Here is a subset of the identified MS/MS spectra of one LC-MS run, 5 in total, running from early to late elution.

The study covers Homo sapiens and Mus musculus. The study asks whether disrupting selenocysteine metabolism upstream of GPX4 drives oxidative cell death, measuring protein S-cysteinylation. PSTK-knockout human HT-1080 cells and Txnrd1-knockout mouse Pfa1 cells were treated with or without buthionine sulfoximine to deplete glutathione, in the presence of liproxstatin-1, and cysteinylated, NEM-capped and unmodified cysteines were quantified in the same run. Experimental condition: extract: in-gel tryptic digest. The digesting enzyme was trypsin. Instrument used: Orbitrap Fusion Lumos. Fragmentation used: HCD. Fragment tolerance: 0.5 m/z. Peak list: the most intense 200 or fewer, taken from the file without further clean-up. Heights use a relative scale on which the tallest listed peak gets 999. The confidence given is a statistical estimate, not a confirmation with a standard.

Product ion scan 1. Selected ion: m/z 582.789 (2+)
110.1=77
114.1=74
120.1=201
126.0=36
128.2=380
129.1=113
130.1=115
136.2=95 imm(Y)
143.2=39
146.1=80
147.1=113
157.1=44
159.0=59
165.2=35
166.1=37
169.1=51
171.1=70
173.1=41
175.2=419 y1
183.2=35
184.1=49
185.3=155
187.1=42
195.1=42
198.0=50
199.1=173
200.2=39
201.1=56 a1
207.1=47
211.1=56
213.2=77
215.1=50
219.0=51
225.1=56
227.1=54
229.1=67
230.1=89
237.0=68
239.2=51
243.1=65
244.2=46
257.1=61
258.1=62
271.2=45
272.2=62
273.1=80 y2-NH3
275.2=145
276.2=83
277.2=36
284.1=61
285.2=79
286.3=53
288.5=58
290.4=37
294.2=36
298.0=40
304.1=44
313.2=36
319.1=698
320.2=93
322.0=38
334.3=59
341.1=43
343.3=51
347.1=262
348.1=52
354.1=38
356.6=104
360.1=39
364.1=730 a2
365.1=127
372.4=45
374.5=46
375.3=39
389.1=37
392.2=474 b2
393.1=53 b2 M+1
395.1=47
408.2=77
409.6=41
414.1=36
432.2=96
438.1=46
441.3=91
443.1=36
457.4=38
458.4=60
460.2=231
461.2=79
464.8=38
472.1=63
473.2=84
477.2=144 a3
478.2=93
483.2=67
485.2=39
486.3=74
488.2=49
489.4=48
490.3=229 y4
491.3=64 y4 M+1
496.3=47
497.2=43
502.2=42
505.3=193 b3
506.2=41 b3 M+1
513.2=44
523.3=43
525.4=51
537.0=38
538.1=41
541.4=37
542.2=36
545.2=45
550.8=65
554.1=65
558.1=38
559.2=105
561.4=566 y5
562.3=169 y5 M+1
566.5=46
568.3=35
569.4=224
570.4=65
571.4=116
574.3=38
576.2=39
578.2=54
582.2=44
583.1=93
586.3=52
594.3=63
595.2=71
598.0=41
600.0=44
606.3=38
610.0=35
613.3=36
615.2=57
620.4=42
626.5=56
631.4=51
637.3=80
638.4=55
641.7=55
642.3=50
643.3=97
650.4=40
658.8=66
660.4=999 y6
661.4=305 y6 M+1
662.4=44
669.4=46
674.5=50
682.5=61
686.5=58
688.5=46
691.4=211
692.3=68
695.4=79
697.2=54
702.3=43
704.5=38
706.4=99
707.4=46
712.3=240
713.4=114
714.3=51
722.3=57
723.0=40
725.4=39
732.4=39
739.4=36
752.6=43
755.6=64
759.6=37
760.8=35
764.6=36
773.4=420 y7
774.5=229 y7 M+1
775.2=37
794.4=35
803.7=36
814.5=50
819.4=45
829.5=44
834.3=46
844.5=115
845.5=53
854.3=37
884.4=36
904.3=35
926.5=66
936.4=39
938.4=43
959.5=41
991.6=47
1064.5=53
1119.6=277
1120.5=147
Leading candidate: C(+125.05)YIVATVDR, confident, 98%

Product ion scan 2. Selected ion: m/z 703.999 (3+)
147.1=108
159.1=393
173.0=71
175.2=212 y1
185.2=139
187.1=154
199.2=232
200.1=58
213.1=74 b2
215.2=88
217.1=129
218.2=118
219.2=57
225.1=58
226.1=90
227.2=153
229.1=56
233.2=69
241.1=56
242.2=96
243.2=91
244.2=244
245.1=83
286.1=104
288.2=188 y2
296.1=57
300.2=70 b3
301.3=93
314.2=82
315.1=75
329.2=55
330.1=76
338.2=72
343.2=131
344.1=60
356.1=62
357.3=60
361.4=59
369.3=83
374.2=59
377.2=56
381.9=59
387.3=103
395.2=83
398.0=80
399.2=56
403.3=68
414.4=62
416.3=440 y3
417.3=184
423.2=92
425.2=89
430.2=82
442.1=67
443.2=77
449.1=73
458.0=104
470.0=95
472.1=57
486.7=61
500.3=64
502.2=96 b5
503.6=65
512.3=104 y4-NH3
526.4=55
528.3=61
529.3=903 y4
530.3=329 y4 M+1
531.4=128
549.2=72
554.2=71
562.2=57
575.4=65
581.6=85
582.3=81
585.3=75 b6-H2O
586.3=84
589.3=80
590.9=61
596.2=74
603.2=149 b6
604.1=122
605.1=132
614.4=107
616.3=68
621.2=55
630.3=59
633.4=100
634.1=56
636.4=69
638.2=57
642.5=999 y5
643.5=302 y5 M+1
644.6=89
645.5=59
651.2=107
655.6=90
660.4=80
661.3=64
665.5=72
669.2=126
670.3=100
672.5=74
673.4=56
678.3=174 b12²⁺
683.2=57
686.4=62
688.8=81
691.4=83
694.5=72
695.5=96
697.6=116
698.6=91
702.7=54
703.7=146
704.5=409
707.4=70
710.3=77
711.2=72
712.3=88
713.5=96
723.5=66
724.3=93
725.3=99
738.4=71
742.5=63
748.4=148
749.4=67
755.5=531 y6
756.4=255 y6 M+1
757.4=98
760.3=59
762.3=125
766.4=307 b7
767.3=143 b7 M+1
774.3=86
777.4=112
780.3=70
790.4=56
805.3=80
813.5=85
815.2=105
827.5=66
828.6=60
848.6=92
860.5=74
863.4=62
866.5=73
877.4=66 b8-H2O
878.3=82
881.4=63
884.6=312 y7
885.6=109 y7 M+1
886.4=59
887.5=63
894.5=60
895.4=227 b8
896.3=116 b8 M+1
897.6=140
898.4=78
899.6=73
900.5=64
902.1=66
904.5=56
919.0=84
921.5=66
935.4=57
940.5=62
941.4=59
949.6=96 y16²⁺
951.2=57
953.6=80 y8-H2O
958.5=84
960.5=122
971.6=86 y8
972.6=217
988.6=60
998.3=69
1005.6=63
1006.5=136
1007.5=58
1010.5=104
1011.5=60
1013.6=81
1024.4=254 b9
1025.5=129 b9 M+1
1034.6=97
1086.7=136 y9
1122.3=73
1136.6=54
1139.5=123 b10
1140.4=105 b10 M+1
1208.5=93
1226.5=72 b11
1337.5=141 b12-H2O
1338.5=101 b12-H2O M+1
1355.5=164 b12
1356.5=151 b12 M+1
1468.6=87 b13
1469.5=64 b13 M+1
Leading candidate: DPSSDTYEEDSELLLQIR, confident, 98%

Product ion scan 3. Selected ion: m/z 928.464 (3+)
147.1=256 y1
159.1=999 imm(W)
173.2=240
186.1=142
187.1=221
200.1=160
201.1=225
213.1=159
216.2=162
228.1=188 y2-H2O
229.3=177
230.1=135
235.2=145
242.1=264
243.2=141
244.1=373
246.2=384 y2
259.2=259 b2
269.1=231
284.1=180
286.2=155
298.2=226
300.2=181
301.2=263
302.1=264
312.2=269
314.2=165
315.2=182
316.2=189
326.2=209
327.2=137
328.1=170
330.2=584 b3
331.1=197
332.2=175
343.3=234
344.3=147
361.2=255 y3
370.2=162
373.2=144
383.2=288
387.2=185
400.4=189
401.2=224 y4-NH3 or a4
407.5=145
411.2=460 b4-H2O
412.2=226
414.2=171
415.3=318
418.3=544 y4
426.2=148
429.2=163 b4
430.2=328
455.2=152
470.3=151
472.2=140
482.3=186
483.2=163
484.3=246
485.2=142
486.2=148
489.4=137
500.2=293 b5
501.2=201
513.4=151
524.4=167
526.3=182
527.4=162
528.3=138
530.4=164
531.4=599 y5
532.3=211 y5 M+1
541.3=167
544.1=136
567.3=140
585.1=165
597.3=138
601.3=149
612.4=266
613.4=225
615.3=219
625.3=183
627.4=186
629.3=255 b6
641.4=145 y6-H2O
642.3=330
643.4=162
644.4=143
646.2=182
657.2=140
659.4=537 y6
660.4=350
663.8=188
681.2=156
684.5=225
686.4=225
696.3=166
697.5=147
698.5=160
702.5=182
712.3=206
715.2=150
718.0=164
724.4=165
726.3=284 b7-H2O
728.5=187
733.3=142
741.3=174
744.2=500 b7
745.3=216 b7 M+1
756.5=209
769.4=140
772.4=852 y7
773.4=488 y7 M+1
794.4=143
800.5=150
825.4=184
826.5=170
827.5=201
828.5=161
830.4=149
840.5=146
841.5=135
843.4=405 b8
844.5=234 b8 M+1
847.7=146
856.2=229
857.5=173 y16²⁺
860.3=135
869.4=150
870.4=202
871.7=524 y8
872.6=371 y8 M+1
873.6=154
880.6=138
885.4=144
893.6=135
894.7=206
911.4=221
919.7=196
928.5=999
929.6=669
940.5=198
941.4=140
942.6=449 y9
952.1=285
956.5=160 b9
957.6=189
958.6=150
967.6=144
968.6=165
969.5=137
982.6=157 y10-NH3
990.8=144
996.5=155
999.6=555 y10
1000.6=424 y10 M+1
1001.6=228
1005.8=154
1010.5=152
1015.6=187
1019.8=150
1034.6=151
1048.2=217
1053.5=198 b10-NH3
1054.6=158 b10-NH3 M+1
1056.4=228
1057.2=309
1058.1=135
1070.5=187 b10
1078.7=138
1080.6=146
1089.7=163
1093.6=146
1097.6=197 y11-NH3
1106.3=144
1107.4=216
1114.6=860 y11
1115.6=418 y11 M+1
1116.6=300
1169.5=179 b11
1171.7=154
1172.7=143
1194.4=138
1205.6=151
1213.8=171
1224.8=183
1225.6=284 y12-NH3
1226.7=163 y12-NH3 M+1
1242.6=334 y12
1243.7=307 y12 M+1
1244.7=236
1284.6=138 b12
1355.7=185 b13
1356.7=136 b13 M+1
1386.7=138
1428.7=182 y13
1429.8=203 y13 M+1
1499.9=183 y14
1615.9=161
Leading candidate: EEAVAEDVLNVDAWQDGAVLQIGDVK, confident, 99%

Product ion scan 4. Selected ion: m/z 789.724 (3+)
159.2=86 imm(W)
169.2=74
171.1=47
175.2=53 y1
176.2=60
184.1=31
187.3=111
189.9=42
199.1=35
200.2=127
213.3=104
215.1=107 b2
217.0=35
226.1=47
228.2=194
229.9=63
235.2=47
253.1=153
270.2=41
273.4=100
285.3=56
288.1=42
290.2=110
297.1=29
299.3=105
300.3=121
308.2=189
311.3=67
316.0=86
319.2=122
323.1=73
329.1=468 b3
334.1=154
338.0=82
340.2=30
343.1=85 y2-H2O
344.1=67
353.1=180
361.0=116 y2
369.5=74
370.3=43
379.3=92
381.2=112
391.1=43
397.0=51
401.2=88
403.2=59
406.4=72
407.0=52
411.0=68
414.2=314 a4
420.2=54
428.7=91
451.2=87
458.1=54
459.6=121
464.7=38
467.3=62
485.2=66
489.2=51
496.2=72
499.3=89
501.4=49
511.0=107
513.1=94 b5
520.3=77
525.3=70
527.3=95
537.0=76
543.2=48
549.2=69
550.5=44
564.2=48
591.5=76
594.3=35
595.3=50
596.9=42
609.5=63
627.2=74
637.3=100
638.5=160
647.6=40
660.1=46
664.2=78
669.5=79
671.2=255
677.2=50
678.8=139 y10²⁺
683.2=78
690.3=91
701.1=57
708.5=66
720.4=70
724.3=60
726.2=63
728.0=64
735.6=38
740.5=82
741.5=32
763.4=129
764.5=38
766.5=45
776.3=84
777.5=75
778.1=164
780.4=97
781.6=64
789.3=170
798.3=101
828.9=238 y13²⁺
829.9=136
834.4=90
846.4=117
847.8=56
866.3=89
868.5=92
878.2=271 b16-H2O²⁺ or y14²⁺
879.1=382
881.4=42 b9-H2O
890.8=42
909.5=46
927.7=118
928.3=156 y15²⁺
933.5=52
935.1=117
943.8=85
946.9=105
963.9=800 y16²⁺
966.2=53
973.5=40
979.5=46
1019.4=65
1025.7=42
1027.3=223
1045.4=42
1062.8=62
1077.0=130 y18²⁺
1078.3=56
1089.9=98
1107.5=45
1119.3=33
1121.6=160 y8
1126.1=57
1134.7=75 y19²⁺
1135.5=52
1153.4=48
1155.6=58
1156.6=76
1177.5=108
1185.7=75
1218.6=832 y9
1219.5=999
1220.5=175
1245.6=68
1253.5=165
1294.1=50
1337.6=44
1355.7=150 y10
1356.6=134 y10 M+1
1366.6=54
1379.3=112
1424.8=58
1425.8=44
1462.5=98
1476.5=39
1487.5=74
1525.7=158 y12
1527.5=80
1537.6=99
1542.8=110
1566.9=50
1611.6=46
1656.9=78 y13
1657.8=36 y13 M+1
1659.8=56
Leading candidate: VDNLAVVMGLHPDYFTSFWR, confident, 99%

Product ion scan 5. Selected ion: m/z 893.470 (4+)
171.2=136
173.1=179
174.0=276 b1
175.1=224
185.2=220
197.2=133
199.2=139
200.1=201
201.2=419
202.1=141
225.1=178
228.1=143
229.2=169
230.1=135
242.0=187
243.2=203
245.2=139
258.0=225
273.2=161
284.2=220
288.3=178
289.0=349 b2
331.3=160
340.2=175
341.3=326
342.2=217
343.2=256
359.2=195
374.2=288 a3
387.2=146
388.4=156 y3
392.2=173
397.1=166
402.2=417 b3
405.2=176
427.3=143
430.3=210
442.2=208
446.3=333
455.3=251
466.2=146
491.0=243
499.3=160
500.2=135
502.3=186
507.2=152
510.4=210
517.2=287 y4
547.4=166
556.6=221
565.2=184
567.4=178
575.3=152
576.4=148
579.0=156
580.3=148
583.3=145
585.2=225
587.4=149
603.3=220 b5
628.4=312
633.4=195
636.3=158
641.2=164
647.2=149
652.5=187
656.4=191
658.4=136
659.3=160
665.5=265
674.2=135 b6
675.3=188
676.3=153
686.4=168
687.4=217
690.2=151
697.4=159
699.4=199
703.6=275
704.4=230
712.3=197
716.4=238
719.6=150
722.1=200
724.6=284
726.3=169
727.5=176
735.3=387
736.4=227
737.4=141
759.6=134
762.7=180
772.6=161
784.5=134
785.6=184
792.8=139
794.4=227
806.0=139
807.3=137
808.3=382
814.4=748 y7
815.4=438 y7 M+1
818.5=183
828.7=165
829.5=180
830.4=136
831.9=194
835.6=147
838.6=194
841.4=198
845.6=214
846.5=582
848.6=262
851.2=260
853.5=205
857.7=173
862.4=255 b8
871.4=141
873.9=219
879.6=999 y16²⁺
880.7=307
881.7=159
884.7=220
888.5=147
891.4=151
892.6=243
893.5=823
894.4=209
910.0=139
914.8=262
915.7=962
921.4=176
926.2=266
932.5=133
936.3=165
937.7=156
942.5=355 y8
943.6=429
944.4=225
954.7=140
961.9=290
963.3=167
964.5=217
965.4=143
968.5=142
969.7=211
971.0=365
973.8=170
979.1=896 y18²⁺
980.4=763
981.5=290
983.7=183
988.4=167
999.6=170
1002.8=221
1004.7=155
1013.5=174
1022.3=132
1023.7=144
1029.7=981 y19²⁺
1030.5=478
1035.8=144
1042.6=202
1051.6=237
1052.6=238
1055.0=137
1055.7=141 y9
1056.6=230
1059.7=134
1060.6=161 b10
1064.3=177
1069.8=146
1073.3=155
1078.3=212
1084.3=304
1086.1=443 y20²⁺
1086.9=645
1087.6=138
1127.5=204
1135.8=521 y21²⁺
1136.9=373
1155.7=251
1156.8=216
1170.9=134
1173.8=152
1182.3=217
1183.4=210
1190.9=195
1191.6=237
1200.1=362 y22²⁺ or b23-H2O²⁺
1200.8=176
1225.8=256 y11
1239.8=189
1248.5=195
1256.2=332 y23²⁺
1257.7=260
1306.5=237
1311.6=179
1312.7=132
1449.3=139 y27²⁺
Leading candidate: (+42.01)-MDLNSASTVVLQVLTQATSQDTAVLKPAEEQLK, confident, 99%